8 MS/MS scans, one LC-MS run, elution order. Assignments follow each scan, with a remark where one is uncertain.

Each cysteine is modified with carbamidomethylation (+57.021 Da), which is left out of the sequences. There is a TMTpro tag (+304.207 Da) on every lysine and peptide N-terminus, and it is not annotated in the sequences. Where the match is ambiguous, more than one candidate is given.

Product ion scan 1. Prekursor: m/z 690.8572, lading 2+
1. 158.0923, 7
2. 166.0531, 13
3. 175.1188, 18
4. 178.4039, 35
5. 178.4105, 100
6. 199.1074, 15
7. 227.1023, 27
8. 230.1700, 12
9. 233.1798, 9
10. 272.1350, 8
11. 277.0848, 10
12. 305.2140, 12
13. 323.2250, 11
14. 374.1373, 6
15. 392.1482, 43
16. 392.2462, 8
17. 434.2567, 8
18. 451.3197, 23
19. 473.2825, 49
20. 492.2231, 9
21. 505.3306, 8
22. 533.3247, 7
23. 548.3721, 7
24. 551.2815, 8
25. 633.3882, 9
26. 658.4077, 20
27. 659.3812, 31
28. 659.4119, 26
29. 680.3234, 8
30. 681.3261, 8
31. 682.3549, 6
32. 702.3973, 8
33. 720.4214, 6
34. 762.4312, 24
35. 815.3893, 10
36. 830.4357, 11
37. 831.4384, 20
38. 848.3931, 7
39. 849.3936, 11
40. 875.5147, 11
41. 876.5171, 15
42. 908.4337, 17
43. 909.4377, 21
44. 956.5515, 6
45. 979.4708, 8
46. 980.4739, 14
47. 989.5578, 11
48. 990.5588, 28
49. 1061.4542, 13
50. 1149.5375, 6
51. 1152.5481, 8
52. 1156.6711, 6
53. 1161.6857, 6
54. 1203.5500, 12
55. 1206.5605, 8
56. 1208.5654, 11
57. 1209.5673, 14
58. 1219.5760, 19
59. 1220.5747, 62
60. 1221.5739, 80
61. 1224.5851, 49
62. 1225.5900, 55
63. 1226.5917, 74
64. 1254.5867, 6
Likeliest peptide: MDEIDAIGGR
Estimated probability: 0.60
Could also be: none found
Neutral mass: 1379.700 Da
Matched peaks: {"y1": 175.1188, "y5": 473.2825, "y8": 830.4357, "b2": 551.2815, "b3": 680.3234, "b5": 908.4337, "b6": 979.4708, "y1-17": 158.0923, "y3-17": 272.1350, "cleaved tag": 305.2140}

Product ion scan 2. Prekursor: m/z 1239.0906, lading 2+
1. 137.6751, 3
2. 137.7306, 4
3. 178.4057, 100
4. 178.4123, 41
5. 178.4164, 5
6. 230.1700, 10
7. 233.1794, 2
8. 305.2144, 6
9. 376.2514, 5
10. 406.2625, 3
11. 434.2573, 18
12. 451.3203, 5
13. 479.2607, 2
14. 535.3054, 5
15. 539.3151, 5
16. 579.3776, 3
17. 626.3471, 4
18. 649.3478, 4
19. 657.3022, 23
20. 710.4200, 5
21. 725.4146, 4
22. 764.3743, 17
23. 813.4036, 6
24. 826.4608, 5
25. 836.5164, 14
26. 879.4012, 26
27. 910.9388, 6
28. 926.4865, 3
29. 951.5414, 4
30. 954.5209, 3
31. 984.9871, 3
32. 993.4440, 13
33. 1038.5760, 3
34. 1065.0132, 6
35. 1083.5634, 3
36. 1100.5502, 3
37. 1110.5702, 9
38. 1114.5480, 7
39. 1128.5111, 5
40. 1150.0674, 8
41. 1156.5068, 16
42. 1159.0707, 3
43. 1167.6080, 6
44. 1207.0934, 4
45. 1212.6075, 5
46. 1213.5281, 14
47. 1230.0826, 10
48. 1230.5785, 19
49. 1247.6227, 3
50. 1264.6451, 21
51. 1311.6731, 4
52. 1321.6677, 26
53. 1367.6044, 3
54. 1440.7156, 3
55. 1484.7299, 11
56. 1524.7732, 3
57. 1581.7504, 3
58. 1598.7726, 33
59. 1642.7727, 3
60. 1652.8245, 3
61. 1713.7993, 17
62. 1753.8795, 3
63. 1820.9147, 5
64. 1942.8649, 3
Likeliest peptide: ETNDDNYGPGPSLRPPNVAC
Estimated probability: 0.99
Could also be: none found
Neutral mass: 2476.167 Da | Specificity: one end was not made by the enzyme
Matched peaks: {"y6": 657.3022, "y7": 813.4036, "y8": 926.4865, "y10": 1110.5702, "y12": 1264.6451, "y13": 1321.6677, "y14": 1484.7299, "y15": 1598.7726, "y16": 1713.7993, "y18": 1942.8649, "b1": 434.2573, "b2": 535.3054, "b3": 649.3478, "b4": 764.3743, "b5": 879.4012, "b6": 993.4440, "b7": 1156.5068, "b8": 1213.5281, "b10": 1367.6044, "b14^2+": 910.9388, "b17^2+": 1065.0132, "b18^2+": 1114.5480, "b19^2+": 1150.0674, "y12-17": 1247.6227, "y15-17": 1581.7504, "a1": 406.2625, "a7": 1128.5111, "precursor-18^2+": 1230.0826, "precursor-17^2+": 1230.5785, "int(PPNVA)": 479.2607, "cleaved tag": 305.2144}

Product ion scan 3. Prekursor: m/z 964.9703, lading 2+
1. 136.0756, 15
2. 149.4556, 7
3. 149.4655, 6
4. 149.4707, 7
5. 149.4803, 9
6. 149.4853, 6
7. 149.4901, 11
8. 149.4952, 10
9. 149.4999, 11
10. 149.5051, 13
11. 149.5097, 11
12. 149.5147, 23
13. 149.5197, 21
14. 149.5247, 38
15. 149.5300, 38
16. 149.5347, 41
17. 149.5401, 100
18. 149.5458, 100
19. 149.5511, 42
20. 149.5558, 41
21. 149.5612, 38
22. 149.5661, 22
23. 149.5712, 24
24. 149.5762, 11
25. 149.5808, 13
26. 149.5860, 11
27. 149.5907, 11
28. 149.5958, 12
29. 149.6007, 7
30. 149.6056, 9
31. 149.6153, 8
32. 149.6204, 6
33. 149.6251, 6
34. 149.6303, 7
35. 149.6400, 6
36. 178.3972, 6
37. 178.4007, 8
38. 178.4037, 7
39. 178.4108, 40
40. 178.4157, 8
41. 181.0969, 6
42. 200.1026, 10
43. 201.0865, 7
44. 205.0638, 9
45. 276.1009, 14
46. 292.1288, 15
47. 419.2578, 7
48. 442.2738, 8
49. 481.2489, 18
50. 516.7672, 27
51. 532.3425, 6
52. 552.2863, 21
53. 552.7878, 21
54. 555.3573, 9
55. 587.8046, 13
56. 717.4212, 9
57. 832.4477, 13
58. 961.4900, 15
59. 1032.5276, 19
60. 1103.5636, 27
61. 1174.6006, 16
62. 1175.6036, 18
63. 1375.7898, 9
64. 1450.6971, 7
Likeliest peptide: NINADEAAAM(+15.99)GAVYQA
Estimated probability: 0.90
Could also be: none found
Neutral mass: 1927.926 Da | Specificity: one end was not made by the enzyme
Matched peaks: {"b1": 419.2578, "b2": 532.3425, "b4": 717.4212, "b5": 832.4477, "b6": 961.4900, "b7": 1032.5276, "b8": 1103.5636, "b9": 1174.6006, "y2-18": 200.1026, "y2-17": 201.0865, "immonium Y": 136.0756, "b9 iso1": 1175.6036}

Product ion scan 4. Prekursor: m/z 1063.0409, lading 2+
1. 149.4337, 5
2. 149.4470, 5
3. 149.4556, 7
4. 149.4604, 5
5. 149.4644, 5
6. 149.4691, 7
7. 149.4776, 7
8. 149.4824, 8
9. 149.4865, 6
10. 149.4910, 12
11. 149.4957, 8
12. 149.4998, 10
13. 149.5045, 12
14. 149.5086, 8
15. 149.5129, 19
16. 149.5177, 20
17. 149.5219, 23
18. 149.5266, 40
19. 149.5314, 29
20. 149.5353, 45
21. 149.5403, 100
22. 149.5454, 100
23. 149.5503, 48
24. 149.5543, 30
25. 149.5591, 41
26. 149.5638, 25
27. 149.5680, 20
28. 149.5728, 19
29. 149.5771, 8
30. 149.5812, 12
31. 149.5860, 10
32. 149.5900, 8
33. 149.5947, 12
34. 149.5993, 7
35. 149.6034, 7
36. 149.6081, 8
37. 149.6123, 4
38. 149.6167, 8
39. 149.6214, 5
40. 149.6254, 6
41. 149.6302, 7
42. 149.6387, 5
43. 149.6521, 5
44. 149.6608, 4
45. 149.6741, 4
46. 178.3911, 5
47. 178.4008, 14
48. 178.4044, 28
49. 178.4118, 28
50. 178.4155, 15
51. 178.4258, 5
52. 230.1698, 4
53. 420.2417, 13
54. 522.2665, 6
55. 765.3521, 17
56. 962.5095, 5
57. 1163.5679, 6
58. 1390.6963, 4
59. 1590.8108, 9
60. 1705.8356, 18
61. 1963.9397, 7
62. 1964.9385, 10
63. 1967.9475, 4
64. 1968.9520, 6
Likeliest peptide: N(+0.98)DSLAGVVIADNEYPSR
Estimated probability: 0.80
Could also be: none found
Neutral mass: 2124.067 Da
Matched peaks: {"y4": 522.2665, "y6": 765.3521, "y10": 1163.5679, "y13": 1390.6963, "y15": 1590.8108, "y16": 1705.8356, "b1": 420.2417, "b7": 962.5095}

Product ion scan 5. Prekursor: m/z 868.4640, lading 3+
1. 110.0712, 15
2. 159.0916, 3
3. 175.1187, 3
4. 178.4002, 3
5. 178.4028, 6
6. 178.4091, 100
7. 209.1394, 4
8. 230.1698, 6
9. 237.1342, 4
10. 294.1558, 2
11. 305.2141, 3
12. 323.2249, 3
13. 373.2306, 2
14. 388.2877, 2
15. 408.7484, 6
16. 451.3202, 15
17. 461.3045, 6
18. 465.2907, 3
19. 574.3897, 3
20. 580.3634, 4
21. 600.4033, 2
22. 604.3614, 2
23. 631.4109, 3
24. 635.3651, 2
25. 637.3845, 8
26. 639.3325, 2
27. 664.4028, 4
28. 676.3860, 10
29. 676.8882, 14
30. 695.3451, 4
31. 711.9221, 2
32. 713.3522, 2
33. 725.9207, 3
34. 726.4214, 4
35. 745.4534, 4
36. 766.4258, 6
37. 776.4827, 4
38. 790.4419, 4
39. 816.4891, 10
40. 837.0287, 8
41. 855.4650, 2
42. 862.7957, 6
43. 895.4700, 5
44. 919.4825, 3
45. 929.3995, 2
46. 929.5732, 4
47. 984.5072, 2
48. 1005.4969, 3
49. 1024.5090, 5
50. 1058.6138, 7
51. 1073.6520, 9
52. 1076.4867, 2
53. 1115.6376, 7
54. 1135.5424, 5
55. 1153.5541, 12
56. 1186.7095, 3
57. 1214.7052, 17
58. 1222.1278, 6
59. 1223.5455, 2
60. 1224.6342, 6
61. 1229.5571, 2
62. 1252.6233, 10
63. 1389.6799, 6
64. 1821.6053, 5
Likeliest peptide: GVLGNALEGVHVEEEEGEK
Estimated probability: 0.99
Could also be: none found
Neutral mass: 2602.370 Da | Specificity: one end was not made by the enzyme
Matched peaks: {"y1": 451.3202, "y2": 580.3634, "y3": 637.3845, "y4": 766.4258, "y5": 895.4700, "y6": 1024.5090, "y7": 1153.5541, "y8": 1252.6233, "y9": 1389.6799, "y9^2+": 695.3451, "b2": 461.3045, "b3": 574.3897, "b4": 631.4109, "b5": 745.4534, "b6": 816.4891, "b7": 929.5732, "b8": 1058.6138, "b9": 1115.6376, "b10": 1214.7052, "b11^2+": 676.3860, "b12^2+": 725.9207, "b13^2+": 790.4419, "b15^2+": 919.4825, "y7-18": 1135.5424, "a10": 1186.7095, "precursor-17^3+": 862.7957, "int(VH-28)": 209.1394, "int(VH)": 237.1342, "int(GVH)": 294.1558, "immonium H": 110.0712, "cleaved tag": 305.2141, "b11^2+ iso1": 676.8882, "b12^2+ iso1": 726.4214}

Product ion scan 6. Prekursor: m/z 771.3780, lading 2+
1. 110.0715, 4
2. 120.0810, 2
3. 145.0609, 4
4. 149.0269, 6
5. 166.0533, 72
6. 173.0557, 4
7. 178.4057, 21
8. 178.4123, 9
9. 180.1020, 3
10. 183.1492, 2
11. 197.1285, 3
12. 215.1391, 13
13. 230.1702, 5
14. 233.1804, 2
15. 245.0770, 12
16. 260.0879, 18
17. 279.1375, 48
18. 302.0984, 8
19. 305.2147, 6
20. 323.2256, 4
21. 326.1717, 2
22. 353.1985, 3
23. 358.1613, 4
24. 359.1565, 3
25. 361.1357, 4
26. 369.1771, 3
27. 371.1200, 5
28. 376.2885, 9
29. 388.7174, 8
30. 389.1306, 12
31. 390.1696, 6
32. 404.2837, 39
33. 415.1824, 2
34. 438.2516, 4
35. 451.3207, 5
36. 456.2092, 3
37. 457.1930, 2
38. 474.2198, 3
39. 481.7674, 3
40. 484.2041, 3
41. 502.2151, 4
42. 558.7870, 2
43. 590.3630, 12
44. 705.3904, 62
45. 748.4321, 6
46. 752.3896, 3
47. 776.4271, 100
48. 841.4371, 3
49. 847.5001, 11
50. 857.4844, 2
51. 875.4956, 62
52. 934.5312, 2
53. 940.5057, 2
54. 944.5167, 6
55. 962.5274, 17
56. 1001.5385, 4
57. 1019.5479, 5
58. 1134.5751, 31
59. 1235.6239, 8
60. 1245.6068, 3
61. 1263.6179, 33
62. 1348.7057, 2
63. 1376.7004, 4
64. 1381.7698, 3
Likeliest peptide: VWDAVSGDELM(+15.99)
Estimated probability: 0.99
Could also be: none found
Neutral mass: 1540.741 Da | Specificity: one end was not made by the enzyme
Matched peaks: {"y1": 166.0533, "y2": 279.1375, "b1": 404.2837, "b2": 590.3630, "b3": 705.3904, "b4": 776.4271, "b5": 875.4956, "b6": 962.5274, "b7": 1019.5479, "b8": 1134.5751, "b9": 1263.6179, "b10": 1376.7004, "y2-64": 215.1391, "y3-18": 390.1696, "b5-18": 857.4844, "b6-18": 944.5167, "b7-18": 1001.5385, "b9-18": 1245.6068, "a1": 376.2885, "a4": 748.4321, "a5": 847.5001, "a6": 934.5312, "a9": 1235.6239, "a10": 1348.7057, "int(SG)": 145.0609, "int(GD)": 173.0557, "int(DE)": 245.0770, "int(SGD)": 260.0879, "int(GDE)": 302.0984, "int(DEL)": 358.1613, "int(VSGD)": 359.1565, "int(SGDE)": 389.1306, "int(GDEL)": 415.1824, "cleaved tag": 305.2147}

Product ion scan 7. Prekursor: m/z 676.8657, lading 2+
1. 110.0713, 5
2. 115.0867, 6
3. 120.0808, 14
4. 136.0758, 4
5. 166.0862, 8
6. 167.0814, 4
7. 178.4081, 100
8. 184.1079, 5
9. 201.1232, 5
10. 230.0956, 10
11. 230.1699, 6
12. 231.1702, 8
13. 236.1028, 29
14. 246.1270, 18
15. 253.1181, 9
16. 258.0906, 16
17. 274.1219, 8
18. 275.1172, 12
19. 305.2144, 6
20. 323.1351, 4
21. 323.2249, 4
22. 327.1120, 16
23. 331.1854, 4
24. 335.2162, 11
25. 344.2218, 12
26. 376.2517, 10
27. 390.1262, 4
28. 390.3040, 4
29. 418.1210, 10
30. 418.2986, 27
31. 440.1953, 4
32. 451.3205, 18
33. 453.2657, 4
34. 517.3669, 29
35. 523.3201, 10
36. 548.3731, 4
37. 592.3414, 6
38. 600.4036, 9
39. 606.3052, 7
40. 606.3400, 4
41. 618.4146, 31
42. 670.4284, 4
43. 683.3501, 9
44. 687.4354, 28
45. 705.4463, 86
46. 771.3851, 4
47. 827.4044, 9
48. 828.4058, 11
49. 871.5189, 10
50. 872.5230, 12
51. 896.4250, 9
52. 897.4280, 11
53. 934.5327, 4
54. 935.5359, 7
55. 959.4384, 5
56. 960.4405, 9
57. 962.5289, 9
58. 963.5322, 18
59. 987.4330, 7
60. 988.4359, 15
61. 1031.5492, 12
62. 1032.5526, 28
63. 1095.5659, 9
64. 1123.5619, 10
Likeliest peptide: LVTSPCCIV
Estimated probability: 0.99
Could also be: none found
Neutral mass: 1351.717 Da | Specificity: one end was not made by the enzyme
Matched peaks: {"y2": 231.1702, "b1": 418.2986, "b2": 517.3669, "b3": 618.4146, "b4": 705.4463, "b6": 962.5289, "b3-18": 600.4036, "b4-18": 687.4354, "a1": 390.3040, "a6": 934.5327, "int(PCC)": 418.1210, "cleaved tag": 305.2144}

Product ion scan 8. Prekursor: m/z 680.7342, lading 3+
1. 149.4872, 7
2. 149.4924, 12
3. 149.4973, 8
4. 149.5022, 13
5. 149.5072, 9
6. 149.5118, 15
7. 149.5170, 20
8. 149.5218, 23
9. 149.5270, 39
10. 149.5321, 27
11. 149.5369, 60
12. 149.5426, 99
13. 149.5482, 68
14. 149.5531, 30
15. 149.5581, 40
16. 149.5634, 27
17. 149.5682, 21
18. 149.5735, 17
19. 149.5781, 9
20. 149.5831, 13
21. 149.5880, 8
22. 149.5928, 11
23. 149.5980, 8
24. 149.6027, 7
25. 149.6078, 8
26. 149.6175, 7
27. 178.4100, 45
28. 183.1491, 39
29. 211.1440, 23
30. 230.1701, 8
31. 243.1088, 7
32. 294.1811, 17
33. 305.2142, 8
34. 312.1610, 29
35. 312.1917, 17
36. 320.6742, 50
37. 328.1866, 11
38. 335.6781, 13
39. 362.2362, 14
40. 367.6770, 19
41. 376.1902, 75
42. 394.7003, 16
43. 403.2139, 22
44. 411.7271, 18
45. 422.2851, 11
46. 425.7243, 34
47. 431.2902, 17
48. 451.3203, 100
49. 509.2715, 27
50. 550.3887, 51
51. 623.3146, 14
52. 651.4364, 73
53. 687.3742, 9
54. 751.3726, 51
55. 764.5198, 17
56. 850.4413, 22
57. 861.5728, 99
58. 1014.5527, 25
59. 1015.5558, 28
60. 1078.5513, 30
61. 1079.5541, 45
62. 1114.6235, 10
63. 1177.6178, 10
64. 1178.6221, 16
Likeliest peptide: GM(+15.99)NQVLDVPLTVK as its M+2 isotope
Estimated probability: 0.99
Could also be: none found
Neutral mass: 2039.181 Da (M+2 peak)
Matched peaks: {"y1": 451.3203, "y2": 550.3887, "y3": 651.4364, "y4": 764.5198, "y5": 861.5728, "y5^2+": 431.2902, "b1": 362.2362, "b2": 509.2715, "b3": 623.3146, "b4": 751.3726, "b5": 850.4413, "b7": 1078.5513, "b8": 1177.6178, "y5-18^2+": 422.2851, "b4-64": 687.3742, "b7-64": 1014.5527, "int(PLT-18)": 294.1811, "int(PLT)": 312.1917, "int(VLD)": 328.1866, "cleaved tag": 305.2142, "b7-64 iso1": 1015.5558, "b7 iso1": 1079.5541, "b8 iso1": 1178.6221}

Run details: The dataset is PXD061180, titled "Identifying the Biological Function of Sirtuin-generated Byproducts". The biological material was derived from Homo sapiens. Recorded for this sample: strain: HCT116; material: cell lysate; extract: soluble fraction after 48-58 °C heat gradient; multiplexed treatments: water control, O-acetyl-ADP-ribose, ADP-ribose, nicotinamide, NAD, AMP (1 mM each). Protein digestion was performed with trypsin. Peptides were fragmented with HCD and the spectra were recorded on Orbitrap Fusion Lumos.